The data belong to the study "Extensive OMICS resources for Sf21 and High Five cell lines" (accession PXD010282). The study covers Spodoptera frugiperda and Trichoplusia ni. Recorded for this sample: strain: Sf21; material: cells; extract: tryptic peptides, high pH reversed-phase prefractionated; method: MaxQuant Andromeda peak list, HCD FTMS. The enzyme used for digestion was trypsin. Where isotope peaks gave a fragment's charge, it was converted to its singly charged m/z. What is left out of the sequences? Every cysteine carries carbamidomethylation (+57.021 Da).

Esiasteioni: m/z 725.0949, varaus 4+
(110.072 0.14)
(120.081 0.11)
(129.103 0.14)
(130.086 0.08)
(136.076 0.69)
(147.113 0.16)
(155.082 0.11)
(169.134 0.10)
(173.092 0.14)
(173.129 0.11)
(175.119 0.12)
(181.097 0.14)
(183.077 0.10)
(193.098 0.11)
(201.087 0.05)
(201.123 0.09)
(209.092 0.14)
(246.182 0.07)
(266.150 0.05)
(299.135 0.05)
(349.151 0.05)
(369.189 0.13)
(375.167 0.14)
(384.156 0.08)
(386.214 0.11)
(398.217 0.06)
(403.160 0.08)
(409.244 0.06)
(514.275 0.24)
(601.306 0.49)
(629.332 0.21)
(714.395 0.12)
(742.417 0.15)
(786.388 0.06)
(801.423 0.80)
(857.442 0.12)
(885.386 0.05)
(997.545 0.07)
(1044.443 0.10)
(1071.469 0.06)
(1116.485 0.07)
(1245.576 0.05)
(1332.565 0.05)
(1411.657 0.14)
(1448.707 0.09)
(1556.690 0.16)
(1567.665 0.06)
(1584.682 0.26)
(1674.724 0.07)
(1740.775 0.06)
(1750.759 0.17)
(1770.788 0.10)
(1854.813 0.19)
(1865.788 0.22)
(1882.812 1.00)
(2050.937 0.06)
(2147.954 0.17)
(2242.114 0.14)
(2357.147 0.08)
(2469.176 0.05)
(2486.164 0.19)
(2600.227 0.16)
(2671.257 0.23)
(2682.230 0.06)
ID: EPANEDLTGLSGPSPVPSNPVSISGAPNR plus a calcium ion in place of two protons (+37.947 Da), site not determined
Conf.: 0.40
Lower-ranked matches: anything else (prob. 0.60)
Ions assigned: 1882.812 b19-H2O | 801.423 y8 | 601.306 y6 | 1584.682 b16-H2O | 514.275 y5 | 2671.257 y27 | 2600.227 y26 | 209.092 b2-H2O | 369.189 y3-NH3 | 714.395 y7 | 175.119 y1 | 386.214 y3 | 155.082 int. GP | 173.129 int. LS-CO | 201.123 int. LS | 2357.147 y24 | 997.545 y10 | 299.135 int. PSN | 2469.176 y25-NH3